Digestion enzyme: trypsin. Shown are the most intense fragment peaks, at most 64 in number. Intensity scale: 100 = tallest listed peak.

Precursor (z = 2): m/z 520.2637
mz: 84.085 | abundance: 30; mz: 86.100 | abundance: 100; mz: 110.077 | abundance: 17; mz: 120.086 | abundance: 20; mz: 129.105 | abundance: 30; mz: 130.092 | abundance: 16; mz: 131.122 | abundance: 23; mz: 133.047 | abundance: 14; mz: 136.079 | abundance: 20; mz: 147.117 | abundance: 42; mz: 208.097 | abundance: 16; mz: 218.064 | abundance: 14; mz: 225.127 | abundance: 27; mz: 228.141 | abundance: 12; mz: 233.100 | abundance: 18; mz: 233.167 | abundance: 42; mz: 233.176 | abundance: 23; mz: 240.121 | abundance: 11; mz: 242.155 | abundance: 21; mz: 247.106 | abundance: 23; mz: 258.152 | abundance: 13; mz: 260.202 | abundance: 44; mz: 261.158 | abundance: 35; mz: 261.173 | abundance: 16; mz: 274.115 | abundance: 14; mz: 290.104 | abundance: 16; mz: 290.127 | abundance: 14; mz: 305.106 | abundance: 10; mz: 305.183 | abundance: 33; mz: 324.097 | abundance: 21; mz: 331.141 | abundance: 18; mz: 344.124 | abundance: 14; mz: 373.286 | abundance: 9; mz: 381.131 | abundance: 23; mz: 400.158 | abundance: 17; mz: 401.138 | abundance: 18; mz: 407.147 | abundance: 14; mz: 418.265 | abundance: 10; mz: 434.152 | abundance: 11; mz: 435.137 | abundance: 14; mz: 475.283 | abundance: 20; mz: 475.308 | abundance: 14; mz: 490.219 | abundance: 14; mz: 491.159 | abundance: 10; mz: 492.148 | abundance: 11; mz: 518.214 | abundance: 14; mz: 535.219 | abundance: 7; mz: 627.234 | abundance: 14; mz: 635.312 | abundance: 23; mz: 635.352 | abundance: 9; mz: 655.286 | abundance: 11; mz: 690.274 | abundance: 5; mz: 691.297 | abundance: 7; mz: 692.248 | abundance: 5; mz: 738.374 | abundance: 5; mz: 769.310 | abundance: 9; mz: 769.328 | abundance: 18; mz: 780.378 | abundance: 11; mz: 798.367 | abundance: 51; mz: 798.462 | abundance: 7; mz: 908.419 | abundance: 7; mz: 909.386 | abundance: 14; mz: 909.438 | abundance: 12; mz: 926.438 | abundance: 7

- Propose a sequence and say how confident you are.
  IQYC[Carbamidomethyl]GLSAK [99%]

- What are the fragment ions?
  - 305.183: y3
- 418.265: y4
- 475.283: y5
- 635.312: y6
- 798.367: y7
- 926.438: y8
- 242.155: b2
- 780.378: y7-18
- 908.419: y8-18
- 225.127: b2-17

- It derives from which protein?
  Chaperone protein ClpB (EGW01_01680, A0A3N5D3P5, Helicobacter pylori), residues 465 to 473; number of other genes with the same peptide: 9.

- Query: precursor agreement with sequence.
  The calculated value is m/z 520.2657, and the resulting error is -3.8 ppm.